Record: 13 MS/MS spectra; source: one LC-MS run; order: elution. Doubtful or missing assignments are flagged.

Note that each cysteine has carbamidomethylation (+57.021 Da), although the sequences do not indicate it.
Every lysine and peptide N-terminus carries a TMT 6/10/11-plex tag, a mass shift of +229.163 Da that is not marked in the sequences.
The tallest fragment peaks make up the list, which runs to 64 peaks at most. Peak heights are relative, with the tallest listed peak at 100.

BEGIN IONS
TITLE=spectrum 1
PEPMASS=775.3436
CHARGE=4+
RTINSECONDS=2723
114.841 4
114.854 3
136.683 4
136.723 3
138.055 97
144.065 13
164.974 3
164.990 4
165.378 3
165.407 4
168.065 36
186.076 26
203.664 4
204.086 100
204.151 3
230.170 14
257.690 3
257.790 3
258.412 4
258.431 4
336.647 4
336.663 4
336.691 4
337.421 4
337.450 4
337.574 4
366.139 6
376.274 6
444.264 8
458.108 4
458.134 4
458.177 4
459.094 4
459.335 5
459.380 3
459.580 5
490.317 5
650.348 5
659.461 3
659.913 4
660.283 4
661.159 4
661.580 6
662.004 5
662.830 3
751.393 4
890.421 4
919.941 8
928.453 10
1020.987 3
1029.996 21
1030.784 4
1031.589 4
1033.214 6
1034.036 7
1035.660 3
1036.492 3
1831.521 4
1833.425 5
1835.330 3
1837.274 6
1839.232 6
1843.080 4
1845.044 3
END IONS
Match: VDCTANTNTCNK, glycosylated (about 1241 Da of glycan, composition uncertain), taking the precursor as the M+1 isotope peak, highly likely
Ions assigned: HexNAc fragment at 138.055; HexNAc fragment at 144.065; HexNAc-2H2O at 168.065; HexNAc-H2O at 186.076; HexNAc at 204.086; whole tag at 230.170; HexHexNAc at 366.139; y1 at 376.274; b2 at 444.264; y2 at 490.317; y3 at 650.348; y4 at 751.393; b6 at 890.421; Y0²⁺ at 928.453; Y1²⁺ at 1029.996

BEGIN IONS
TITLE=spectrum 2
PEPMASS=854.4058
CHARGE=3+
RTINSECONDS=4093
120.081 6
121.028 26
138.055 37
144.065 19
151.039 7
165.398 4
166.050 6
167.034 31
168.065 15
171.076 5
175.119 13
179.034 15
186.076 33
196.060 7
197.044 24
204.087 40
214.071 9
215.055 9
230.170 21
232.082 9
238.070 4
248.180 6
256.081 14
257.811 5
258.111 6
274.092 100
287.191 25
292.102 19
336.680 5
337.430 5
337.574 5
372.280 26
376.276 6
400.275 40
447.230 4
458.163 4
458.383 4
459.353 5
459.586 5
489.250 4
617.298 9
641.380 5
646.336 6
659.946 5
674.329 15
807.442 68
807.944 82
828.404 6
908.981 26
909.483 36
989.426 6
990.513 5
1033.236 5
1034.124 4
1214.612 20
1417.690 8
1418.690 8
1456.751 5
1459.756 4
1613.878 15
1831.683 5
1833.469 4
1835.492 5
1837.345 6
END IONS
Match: none found

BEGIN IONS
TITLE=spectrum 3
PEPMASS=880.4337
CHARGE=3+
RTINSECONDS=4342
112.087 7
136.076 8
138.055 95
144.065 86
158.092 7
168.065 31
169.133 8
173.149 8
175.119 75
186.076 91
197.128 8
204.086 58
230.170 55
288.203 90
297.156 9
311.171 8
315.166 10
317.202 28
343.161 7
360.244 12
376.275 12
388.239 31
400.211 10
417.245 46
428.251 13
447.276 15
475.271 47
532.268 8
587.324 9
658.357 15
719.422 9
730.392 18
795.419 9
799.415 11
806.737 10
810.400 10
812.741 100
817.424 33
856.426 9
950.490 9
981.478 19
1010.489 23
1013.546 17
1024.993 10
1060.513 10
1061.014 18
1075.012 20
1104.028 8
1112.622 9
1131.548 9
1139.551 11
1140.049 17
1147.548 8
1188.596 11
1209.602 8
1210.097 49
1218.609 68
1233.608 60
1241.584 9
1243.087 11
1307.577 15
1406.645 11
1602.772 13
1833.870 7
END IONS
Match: SASPSASPVVCYQANRDELR, carrying O-linked sugar of composition HexNAc1 (+203.079 Da) at an undetermined site, highly likely
Ions assigned: Imm-R-NH3 at 112.087; Imm-Y at 136.076; HexNAc fragment at 138.055; HexNAc fragment at 144.065; y1-NH3 at 158.092; HexNAc-2H2O at 168.065; int PV-CO at 169.133; y1 at 175.119; HexNAc-H2O at 186.076; int PV at 197.128; HexNAc at 204.086; whole tag at 230.170; y2 at 288.203; b1 at 317.202; int ASPS at 343.161; a2 at 360.244; b2 at 388.239; y3 at 417.245; a3 at 447.276; b3 at 475.271; y4 at 532.268; b6 at 730.392; b7-H2O at 799.415; y13²⁺ at 810.400; Y0³⁺ at 812.741; b7 at 817.424; y7-NH3 at 856.426; y17²⁺ at 981.478; b17²⁺ at 1010.489; b9 at 1013.546; y18²⁺ at 1024.993; y19²⁺ at 1060.513; y19²⁺ isotope at 1061.014; b18²⁺ at 1075.012; b10 at 1112.622; b19²⁺ at 1131.548; y9-NH3 at 1147.548; Y0²⁺ at 1218.609; y10-NH3 at 1307.577; y11-NH3 at 1406.645; y13-NH3 at 1602.772

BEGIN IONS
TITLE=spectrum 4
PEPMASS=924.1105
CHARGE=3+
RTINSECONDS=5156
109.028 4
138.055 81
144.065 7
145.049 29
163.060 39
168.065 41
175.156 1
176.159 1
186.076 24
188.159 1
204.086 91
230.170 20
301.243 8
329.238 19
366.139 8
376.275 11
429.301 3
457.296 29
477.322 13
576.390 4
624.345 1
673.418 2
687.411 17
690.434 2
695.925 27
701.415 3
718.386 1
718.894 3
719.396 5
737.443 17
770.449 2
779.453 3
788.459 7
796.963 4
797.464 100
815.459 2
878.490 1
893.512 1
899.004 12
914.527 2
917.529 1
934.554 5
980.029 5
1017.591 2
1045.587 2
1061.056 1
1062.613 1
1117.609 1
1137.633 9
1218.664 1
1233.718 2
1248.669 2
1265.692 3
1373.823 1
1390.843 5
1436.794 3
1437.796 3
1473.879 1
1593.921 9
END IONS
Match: VQPFN[Glycan:HexNAc2Hex6]VTK isolated at M+1, highly likely
Elemental formula: C111[13C]8H195N15[15N]2O56 | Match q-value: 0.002 | Protein's organism: Mus musculus
Ions assigned: HexNAc fragment at 138.055; HexNAc fragment at 144.065; HexNAc-2H2O at 168.065; HexNAc-H2O at 186.076; HexNAc at 204.086; whole tag at 230.170; a1 at 301.243; b1 at 329.238; HexHexNAc at 366.139; y1 at 376.275; a2 at 429.301; b2 at 457.296; y2 at 477.322; y3 at 576.390; a4 at 673.418; y4 at 690.434; Y0²⁺ at 695.925; b4 at 701.415; b5 at 815.459; Y2²⁺ at 899.004; b6 at 914.527; y6-NH3 at 917.529; y6 at 934.554; Y3²⁺ at 980.029; y7-NH3 at 1045.587; Y4²⁺ at 1061.056; y7 at 1062.613; Y0 at 1390.843; Y1 at 1593.921

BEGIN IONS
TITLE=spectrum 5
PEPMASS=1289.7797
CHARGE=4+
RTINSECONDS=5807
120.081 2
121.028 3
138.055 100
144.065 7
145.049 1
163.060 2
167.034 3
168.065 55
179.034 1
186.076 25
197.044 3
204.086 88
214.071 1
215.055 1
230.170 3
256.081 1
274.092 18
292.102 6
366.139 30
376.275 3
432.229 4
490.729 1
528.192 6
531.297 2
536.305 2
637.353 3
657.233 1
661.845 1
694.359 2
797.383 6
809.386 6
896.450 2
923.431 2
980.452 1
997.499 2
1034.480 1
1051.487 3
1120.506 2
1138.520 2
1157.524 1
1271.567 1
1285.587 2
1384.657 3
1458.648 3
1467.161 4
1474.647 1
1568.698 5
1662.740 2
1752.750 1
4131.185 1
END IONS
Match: SDVYDNGASFVYDNCTVCTCK plus an N-glycan near 2223 Da; its composition is open, highly likely
Ions assigned: Imm-F at 120.081; HexNAc fragment at 138.055; HexNAc fragment at 144.065; HexNAc-2H2O at 168.065; HexNAc-H2O at 186.076; HexNAc at 204.086; whole tag at 230.170; HexHexNAc at 366.139; y1 at 376.275; b2 at 432.229; Hex2HexNAc at 528.192; b3 at 531.297; y2 at 536.305; y3 at 637.353; b4 at 694.359; y4 at 797.383; b5 at 809.386; y5 at 896.450; b6 at 923.431; b7 at 980.452; y6 at 997.499; b8 at 1051.487; b9 at 1138.520; y7 at 1157.524; y8 at 1271.567; b10 at 1285.587; b11 at 1384.657; Y0²⁺ at 1467.161; Y1²⁺ at 1568.698; b13 at 1662.740

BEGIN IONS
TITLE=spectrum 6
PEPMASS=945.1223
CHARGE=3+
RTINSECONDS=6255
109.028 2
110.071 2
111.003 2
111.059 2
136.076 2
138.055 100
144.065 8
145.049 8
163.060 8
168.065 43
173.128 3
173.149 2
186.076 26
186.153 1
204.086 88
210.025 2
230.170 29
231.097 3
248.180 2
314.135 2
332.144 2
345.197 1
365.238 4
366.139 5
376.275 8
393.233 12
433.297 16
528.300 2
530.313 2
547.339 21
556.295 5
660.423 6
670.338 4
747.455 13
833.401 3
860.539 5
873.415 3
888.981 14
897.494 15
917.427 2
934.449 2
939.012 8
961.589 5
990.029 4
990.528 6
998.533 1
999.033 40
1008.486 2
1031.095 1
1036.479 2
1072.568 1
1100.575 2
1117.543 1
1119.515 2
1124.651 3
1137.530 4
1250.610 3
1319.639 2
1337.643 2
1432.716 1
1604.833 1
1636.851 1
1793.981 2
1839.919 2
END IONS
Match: YYNYTLSINGK carrying about 1038 Da of N-glycan of unsettled composition, taking the precursor as the M+1 isotope peak, highly likely
Ions assigned: Imm-Y at 136.076; HexNAc fragment at 138.055; HexNAc fragment at 144.065; HexNAc-2H2O at 168.065; HexNAc-H2O at 186.076; HexNAc at 204.086; whole tag at 230.170; a1 at 365.238; HexHexNAc at 366.139; y1 at 376.275; b1 at 393.233; y2 at 433.297; a2 at 528.300; y3-NH3 at 530.313; y3 at 547.339; b2 at 556.295; y4 at 660.423; b3 at 670.338; y5 at 747.455; b4 at 833.401; y6 at 860.539; Y0²⁺ at 897.494; b5-NH3 at 917.427; b5 at 934.449; y7 at 961.589; Y1²⁺ at 999.033; Y2²⁺ at 1100.575; b7-NH3 at 1117.543; y8 at 1124.651; Y0 at 1793.981

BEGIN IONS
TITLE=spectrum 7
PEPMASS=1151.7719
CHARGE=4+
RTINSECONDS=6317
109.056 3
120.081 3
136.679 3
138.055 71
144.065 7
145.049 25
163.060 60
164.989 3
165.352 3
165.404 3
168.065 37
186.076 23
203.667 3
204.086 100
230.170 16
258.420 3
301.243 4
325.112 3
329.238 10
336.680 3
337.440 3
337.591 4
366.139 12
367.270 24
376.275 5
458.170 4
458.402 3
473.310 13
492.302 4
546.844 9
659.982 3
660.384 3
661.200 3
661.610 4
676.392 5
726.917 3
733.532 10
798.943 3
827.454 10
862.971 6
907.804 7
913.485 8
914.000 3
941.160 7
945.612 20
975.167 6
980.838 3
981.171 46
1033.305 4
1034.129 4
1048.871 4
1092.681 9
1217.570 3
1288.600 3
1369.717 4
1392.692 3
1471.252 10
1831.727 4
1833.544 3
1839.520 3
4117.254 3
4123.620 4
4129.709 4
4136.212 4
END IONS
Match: VYCN[Glycan:HexNAc2Hex9]FTAGGSTCVFPDKK isolated at M+1, highly likely
Elemental formula: C184[13C]12H311N28[15N]3O89S2 | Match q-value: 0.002 | Protein's organism: Mus musculus
Ions assigned: Imm-F at 120.081; HexNAc fragment at 138.055; HexNAc fragment at 144.065; HexNAc-2H2O at 168.065; HexNAc-H2O at 186.076; HexNAc at 204.086; whole tag at 230.170; a1 at 301.243; b1 at 329.238; HexHexNAc at 366.139; y2²⁺ at 367.270; y1 at 376.275; y4²⁺ at 473.310; b2 at 492.302; y5²⁺ at 546.844; y7²⁺ at 676.392; y8²⁺ at 726.917; y2 at 733.532; y10²⁺ at 798.943; y11²⁺ at 827.454; y12²⁺ at 862.971; y4 at 945.612; Y1³⁺ at 981.171; Y2³⁺ at 1048.871; y5 at 1092.681; Y0²⁺ at 1369.717; Y1²⁺ at 1471.252

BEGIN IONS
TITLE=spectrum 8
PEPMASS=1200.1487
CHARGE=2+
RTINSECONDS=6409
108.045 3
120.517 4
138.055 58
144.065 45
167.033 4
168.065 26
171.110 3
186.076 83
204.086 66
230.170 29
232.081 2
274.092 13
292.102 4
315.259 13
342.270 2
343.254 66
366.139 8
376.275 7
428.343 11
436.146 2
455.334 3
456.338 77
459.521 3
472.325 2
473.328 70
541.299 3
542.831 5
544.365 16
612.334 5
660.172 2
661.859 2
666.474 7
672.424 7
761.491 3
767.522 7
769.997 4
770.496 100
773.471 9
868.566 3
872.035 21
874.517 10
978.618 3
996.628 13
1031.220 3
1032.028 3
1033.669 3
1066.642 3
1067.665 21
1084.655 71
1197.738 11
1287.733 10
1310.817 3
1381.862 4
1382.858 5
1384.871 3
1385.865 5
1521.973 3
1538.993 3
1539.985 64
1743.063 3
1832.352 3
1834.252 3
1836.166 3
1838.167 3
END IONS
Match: LIPLTTQAPK, carrying O-linked sugar of composition HexNAc2Hex1NeuAc1 (+859.307 Da) at an undetermined site, highly likely
Ions assigned: HexNAc fragment at 138.055; HexNAc fragment at 144.065; HexNAc-2H2O at 168.065; HexNAc-H2O at 186.076; HexNAc at 204.086; whole tag at 230.170; NeuAc-H2O at 274.092; NeuAc at 292.102; a1 at 315.259; b1 at 343.254; HexHexNAc at 366.139; y1 at 376.275; a2 at 428.343; b2 at 456.338; y2 at 473.328; int PLTTQ at 541.299; y8²⁺ at 542.831; y3 at 544.365; int PLTTQA at 612.334; b4 at 666.474; y4 at 672.424; b5 at 767.522; Y0²⁺ at 770.496; y5 at 773.471; b6 at 868.566; Y1²⁺ at 872.035; y6 at 874.517; b7-H2O at 978.618; b7 at 996.628; y8-H2O at 1066.642; b8 at 1067.665; y8 at 1084.655; y9 at 1197.738; Y0 at 1539.985; Y1 at 1743.063

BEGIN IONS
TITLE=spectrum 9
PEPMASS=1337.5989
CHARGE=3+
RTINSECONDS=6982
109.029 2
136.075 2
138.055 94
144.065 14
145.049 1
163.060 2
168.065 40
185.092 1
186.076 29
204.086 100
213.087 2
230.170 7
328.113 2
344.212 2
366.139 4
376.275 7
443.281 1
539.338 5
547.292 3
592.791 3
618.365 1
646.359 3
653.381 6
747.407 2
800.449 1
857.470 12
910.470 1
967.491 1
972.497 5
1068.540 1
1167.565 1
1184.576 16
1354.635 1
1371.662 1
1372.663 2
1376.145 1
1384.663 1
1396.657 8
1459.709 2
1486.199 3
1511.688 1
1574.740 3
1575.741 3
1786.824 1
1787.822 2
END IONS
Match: no peptide assigned

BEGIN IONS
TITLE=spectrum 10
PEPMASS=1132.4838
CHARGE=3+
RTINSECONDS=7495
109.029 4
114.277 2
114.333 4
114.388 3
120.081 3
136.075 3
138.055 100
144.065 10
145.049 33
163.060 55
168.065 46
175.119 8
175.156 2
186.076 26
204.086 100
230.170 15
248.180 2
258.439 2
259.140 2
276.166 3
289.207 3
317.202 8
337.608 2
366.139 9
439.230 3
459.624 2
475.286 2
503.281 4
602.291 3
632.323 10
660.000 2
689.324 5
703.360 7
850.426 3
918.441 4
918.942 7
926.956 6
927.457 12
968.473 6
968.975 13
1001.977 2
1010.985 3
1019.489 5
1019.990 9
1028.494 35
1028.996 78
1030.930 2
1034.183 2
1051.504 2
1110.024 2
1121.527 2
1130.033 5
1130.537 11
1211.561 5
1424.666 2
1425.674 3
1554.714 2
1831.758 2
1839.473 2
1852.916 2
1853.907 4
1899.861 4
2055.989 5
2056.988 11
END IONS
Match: SWEAFSN[Glycan:HexNAc2Hex7]LSYYTR isolated at M+2, highly likely
Elemental formula: C141[13C]4H218N21[15N]O70 | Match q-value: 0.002 | Protein's organism: Mus musculus
Ions assigned: Imm-F at 120.081; Imm-Y at 136.075; HexNAc fragment at 138.055; HexNAc fragment at 144.065; HexNAc-2H2O at 168.065; y1 at 175.119; HexNAc-H2O at 186.076; HexNAc at 204.086; whole tag at 230.170; y2-NH3 at 259.140; y2 at 276.166; a1 at 289.207; b1 at 317.202; HexHexNAc at 366.139; y3 at 439.230; a2 at 475.286; b2 at 503.281; y4 at 602.291; b3 at 632.323; y5 at 689.324; b4 at 703.360; b5 at 850.426; Y0²⁺ at 926.956; Y0²⁺ isotope at 927.457; Y1²⁺ at 1028.494; Y1²⁺ isotope at 1028.996; b7 at 1051.504; Y2²⁺ at 1130.033; Y2²⁺ isotope at 1130.537; Y0 at 1852.916; Y0 isotope at 1853.907; Y1 at 2055.989; Y1 isotope at 2056.988

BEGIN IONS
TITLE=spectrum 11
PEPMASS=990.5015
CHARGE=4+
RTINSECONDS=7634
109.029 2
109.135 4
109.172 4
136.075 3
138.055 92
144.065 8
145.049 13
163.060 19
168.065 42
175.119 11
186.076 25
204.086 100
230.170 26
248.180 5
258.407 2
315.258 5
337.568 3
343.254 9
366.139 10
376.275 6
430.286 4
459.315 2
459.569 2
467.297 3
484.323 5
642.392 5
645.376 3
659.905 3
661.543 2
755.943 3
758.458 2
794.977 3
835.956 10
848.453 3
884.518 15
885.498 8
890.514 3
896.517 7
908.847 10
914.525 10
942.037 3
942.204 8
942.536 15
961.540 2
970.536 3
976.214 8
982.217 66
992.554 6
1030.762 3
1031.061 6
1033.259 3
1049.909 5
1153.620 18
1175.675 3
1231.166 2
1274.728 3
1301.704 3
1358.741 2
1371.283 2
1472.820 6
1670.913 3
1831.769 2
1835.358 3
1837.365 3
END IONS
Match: ISTNITLVCKPGDLESAPVLR with an N-glycan of about 1216 Da, composition not settled, taking the precursor as the M+1 isotope peak, highly likely
Ions assigned: HexNAc fragment at 138.055; HexNAc fragment at 144.065; HexNAc-2H2O at 168.065; y1 at 175.119; HexNAc-H2O at 186.076; HexNAc at 204.086; whole tag at 230.170; a1 at 315.258; b1 at 343.254; HexHexNAc at 366.139; b2 at 430.286; y4-NH3 at 467.297; y4 at 484.323; y6 at 642.392; b4 at 645.376; y12²⁺ at 755.943; b5 at 758.458; b10²⁺ at 794.977; y13²⁺ at 835.956; y8 at 884.518; y14²⁺ at 885.498; Y0³⁺ at 914.525; y15²⁺ at 942.037; Y1³⁺ at 982.217; y16²⁺ at 992.554; Y2³⁺ at 1049.909; y11 at 1153.620; Y0²⁺ at 1371.283; Y1²⁺ at 1472.820; y13 at 1670.913

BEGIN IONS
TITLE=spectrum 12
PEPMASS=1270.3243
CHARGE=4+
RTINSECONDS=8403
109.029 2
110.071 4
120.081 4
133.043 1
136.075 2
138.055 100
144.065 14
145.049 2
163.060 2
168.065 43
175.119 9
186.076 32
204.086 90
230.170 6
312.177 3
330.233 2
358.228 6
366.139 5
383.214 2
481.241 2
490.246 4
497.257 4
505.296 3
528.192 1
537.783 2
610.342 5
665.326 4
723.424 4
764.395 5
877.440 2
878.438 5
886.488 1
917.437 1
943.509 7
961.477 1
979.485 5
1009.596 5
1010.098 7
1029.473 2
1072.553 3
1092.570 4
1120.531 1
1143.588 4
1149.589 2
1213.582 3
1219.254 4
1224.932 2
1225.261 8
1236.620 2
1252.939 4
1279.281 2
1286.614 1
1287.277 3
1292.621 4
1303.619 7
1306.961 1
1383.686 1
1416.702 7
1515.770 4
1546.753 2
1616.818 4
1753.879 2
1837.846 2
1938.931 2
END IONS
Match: no reliable match

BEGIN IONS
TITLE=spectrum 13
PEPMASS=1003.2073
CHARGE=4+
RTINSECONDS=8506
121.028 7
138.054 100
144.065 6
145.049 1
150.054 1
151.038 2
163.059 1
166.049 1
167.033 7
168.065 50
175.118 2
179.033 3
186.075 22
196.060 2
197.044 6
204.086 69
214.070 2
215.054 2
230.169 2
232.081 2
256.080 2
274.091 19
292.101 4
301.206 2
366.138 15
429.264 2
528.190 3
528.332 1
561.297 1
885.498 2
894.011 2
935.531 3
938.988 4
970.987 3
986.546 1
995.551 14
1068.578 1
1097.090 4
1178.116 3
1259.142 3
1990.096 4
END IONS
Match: AQVAN[Glycan:HexNAc4Hex6Fuc1NeuAc1]LSSLLGELSR isolated at M+1, highly likely
Elemental formula: C159[13C]4H275N26[15N]O87 | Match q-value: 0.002 | Protein's organism: Mus musculus
Ions assigned: HexNAc fragment at 138.054; HexNAc fragment at 144.065; HexNAc-2H2O at 168.065; y1 at 175.118; HexNAc-H2O at 186.075; HexNAc at 204.086; whole tag at 230.169; NeuAc-H2O at 274.091; NeuAc at 292.101; b1 at 301.206; HexHexNAc at 366.138; b2 at 429.264; Hex2HexNAc at 528.190; b3 at 528.332; y5 at 561.297; Y0²⁺ at 894.011; Y1²⁺ at 995.551; Y1+Fuc²⁺ at 1068.578; Y2²⁺ at 1097.090; Y3²⁺ at 1178.116; Y4²⁺ at 1259.142; Y1 at 1990.096

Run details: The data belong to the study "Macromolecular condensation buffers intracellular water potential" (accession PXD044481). The sample was obtained from Mus musculus. Primary mouse lung fibroblasts were adapted for two weeks to different temperatures and medium osmolarities to study proteome and phosphoproteome adaptation to changes in water potential. Ten samples (five conditions in duplicate) were TMT-labelled, pooled and fractionated. Experimental condition: material: primary lung fibroblasts; tmt channels: control, hypoosmotic, hyperosmotic, low temperature, high temperature (duplicates) mixed in one run. The enzyme used for digestion was trypsin. Instrument: Q Exactive (fragmentation by HCD).